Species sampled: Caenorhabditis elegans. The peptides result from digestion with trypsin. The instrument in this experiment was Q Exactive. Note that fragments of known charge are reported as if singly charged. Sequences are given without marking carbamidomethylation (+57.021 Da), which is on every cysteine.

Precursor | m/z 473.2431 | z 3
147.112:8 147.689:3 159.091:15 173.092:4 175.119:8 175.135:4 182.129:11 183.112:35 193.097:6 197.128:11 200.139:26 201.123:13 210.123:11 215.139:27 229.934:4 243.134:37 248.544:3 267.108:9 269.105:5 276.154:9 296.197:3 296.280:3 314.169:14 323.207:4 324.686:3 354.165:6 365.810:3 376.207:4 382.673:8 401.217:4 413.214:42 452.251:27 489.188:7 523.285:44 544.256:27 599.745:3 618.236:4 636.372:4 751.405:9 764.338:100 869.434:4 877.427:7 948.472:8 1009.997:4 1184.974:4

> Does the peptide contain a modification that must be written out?
No modification to report.

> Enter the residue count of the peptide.
Number of residues: 12.

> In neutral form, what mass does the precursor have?
First m/z − 1.00728, then × 3: 1416.707 Da.

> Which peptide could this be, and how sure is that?
QVLEALGYMHEK
Chance of being right: 0.99

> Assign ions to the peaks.
147.112 -> y1; 276.154 -> y2; 413.214 -> y3; 544.256 -> y4; 354.165 -> y5^2; 764.338 -> y6; 382.673 -> y6^2; 877.427 -> y7; 948.472 -> y8; 210.123 -> b2-H2O; 323.207 -> b3-H2O; 452.251 -> b4-H2O; 523.285 -> b5-H2O; 636.372 -> b6-H2O; 200.139 -> a2; 215.139 -> int. LE-CO; 243.134 -> int. LE; 267.108 -> int. HE; 269.105 -> int. MH; 314.169 -> int. LEA; 489.188 -> int. GYMH

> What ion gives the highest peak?
Peak at m/z 764.338, assigned y6: the last 6 residues (GYMHEK), charge 1+.

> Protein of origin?
Serine/threonine-protein kinase spk-1 (spk-1, Q03563), residues 537 to 548.

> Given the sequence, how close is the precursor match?
Theory gives m/z 473.2430; the error is then +0.2 ppm.

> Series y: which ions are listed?
y1, y2, y3, y4, y5, y6, y7 and y8.